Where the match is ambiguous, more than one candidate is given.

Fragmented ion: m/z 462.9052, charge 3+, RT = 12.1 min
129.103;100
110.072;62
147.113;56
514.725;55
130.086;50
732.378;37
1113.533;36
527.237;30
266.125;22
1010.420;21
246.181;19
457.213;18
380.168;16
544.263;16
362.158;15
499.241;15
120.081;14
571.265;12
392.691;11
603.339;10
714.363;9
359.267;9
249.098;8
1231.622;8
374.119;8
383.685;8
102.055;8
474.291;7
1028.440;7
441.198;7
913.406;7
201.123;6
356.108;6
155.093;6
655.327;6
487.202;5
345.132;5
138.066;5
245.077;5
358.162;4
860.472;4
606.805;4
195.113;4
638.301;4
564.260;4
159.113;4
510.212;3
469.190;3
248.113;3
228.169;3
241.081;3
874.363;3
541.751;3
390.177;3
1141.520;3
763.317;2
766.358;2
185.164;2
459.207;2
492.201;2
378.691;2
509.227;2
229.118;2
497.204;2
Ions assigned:
147.11: y1
246.18: y2
359.27: y3
474.29: y4
603.34: y5
732.38: y6
860.47: y7
266.13: b2
380.17: b3
527.24: b4
655.33: b5
392.69: b6^2
913.41: b7
457.21: b7^2
1028.44: b8
514.73: b8^2
1141.52: b9
571.27: b9^2
129.10: y1-H2O
130.09: y1-NH3
228.17: y2-H2O
714.36: y6-H2O
1231.62: y10-H2O
248.11: b2-H2O
249.10: b2-NH3
362.16: b3-H2O
509.23: b4-H2O
510.21: b4-NH3
638.30: b5-NH3
766.36: b6-H2O
383.69: b6-H2O^2
1010.42: b8-H2O
499.24: a4
1113.53: a9
201.12: int DI-CO
229.12: int DI
245.08: int ED
356.11: int EED-H2O
358.16: int EDI
374.12: int EED
390.18: int QNF
487.20: int EEDI
102.06: E immonium
110.07: H immonium
120.08: F immonium
Call: HQNFKEEDIVK [high, 99%]
Theoretical neutral mass: 1385.6939 Da
Precursor error: -0.1 ppm
Share of listed intensity explained: 90%
Backbone bonds with an ion: 9 of 10
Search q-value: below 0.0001
Organism: Sordaria macrospora

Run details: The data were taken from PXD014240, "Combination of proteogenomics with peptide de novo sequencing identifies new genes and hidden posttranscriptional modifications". Origin (species): Sordaria macrospora. Conditions of this sample: strain: R19027 (wild type); genotype: wild type; genome: PRJNA391581; material: mycelium; time: 7 days; medium: BMM liquid medium; method: trypsin digestion, pH 8. Enzyme: trypsin.